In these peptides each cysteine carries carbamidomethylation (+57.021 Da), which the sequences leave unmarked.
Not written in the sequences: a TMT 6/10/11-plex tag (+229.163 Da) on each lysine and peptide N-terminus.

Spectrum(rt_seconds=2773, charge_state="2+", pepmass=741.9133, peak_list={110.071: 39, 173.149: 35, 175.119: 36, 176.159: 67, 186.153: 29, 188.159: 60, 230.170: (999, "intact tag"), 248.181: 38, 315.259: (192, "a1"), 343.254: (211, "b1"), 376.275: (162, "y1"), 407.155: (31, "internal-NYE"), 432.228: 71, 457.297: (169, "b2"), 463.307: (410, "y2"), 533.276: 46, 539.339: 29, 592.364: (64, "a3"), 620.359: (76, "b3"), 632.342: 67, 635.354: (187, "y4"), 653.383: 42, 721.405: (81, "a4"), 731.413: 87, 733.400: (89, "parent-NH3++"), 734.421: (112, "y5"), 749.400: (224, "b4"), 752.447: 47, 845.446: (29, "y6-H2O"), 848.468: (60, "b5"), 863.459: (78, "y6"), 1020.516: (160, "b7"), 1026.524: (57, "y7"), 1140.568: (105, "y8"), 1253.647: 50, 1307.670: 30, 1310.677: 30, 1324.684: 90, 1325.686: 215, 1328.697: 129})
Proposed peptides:
  INYEVGDSK, 0.99
Molecular formula: C60[13C]8H109N13[15N]2O21
Calculated mass: 1481.8132 Da
Error: -0.7 ppm
Matched intensity: 74%
Precursor neutral mass: 1481.812 Da
Order not fixed by the main ion series: G6-D7

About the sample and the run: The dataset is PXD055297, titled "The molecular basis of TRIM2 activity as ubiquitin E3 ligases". The study covers Homo sapiens and Mus musculus. Sample conditions: method: TMT isobaric labelling, high pH reversed-phase fractionation, nanoLC-MS/MS DDA; fraction: fraction 11. Proteins were digested with trypsin. Fragmentation: HCD.